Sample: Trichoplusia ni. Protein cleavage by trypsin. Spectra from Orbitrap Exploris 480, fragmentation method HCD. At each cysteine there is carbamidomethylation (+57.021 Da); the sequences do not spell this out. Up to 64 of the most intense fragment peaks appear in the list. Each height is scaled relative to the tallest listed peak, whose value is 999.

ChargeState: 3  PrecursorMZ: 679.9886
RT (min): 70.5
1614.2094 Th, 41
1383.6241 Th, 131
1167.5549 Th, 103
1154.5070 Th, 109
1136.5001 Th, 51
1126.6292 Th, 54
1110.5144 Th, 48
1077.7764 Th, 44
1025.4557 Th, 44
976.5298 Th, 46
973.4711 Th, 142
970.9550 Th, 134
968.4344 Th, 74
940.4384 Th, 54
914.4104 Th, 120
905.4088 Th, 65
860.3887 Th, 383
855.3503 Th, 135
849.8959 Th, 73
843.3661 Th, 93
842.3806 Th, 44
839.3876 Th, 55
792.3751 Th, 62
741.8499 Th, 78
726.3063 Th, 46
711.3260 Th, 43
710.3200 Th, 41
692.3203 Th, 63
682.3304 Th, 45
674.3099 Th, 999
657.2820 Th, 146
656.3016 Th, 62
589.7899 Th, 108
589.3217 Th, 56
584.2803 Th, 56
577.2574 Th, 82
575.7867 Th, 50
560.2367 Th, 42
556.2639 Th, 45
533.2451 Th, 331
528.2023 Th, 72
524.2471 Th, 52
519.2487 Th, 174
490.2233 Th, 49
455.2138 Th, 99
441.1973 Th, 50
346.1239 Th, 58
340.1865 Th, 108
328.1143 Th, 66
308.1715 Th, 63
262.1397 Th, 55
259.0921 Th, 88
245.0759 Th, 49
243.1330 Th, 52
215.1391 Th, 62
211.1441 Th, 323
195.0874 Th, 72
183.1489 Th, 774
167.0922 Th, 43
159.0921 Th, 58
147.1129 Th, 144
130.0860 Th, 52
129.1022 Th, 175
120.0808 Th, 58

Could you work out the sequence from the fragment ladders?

Given a precursor m/z of 679.9886 and a charge of 3+, the neutral mass equals 2036.944 Da.

y series, C-terminal residue first, counted from water plus a proton (19.018):
y1 147.1129: +128.0951 = K
y2 262.1397: +115.0268 = D
y4 490.2233: +228.0836 = possibly M + P, or N + N
y5 577.2574: +87.0341 = S
y6 674.3099: +97.0525 = P
y7 860.3887: +186.0788 = W
y8 973.4711: +113.0824 = L/I
y10 1167.5549: +194.0838 = possibly G + H
y12 1383.6241: +216.0692 = possibly D + T, or E + S
End of the y ladder to MH+: 654.33 = a gap, left open

The b series goes from the N-terminus, and its starting value is a proton (1.007):
b2 211.1441: +210.1368 = possibly L/I + P
b3 340.1865: +129.0424 = E
b4 455.2138: +115.0273 = D
b5 556.2639: +101.0501 = T

Between the cleavages of b 556.2639 and y 1383.6241, by the precursor mass: 99.07 = V

From these steps alone: [210.1368]EDTV[216.0692][194.0838]LWPS[228.0836]DK. I and L are not distinguished.

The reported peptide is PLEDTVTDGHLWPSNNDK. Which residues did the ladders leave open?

The gap of 210.1368 is PL, calculated 210.137.
The gap of 216.0692 is TD, calculated 216.075.
The gap of 194.0838 is GH, calculated 194.080.
The gap of 228.0836 is NN, calculated 228.086.
The peptide's calculated mass is 2036.944 Da.

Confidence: 0.99
Interpreted peaks:
147.1129: y_1
262.1397: y_2
490.2233: y_4
577.2574: y_5
674.3099: y_6
860.3887: y_7
973.4711: y_8
1167.5549: y_10
584.2803: y_10^2
1383.6241: y_12
692.3203: y_12^2
741.8499: y_13^2
792.3751: y_14^2
849.8959: y_15^2
914.4104: y_16^2
970.9550: y_17^2
211.1441: b_2
340.1865: b_3
455.2138: b_4
556.2639: b_5
533.2451: b_10^2
589.7899: b_11^2
129.1022: y_1-H2O
130.0860: y_1-NH3
560.2367: y_5-NH3
656.3016: y_6-H2O
657.2820: y_6-NH3
842.3806: y_7-H2O
843.3661: y_7-NH3
905.4088: y_16-H2O^2
183.1489: a_2
167.0922: internal GH-CO
195.0874: internal GH
215.1391: internal LE-CO
243.1330: internal LE
245.0759: internal ED
308.1715: internal GHL
328.1143: internal EDT-H2O
346.1239: internal EDT
528.2023: internal PSNND
159.0921: immonium W